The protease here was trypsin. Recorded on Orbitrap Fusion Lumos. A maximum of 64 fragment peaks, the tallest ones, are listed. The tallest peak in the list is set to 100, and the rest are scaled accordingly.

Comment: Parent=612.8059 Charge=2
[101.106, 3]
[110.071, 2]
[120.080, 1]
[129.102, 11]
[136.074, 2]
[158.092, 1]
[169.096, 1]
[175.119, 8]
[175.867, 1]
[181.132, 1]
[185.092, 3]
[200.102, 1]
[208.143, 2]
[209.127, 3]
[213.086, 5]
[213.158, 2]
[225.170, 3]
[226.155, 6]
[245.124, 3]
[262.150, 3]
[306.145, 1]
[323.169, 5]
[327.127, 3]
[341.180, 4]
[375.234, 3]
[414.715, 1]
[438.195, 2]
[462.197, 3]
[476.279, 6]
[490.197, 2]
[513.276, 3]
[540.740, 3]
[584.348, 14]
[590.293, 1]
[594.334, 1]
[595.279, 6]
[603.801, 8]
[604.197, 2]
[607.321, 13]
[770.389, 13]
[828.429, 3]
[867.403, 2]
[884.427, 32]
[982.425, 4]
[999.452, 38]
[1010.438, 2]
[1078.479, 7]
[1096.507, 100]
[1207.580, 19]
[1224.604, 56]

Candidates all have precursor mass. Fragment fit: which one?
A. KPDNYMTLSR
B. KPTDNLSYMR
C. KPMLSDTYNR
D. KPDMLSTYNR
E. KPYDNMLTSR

Answer: A, KPDNYMTLSR. Matched fragment ions of the b and y series: 11 for A, 4 for B, 4 for C, 6 for D and 7 for E.

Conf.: firm, 99%
Peak identities:
mz,ion
1096.51,y(9)
1224.60,prec
999.45,y(8)
884.43,y(7)
607.32,y(5)
770.39,y(6)
603.80,prec-H2O 2+
175.12,y(1)
226.16,b(2)
476.28,y(4)
323.17,b(3)-H2O
213.09,PD internal
982.43,y(8)-NH3
341.18,b(3)
262.15,y(2)
101.11,a(1)
327.13,PDN internal
209.13,b(2)-NH3
245.12,y(2)-NH3
375.23,y(3)
185.09,PD-CO internal
438.20,b(4)-NH3
136.07,imm Y
867.40,y(7)-NH3
208.14,b(2)-H2O
590.29,y(5)-NH3
158.09,y(1)-NH3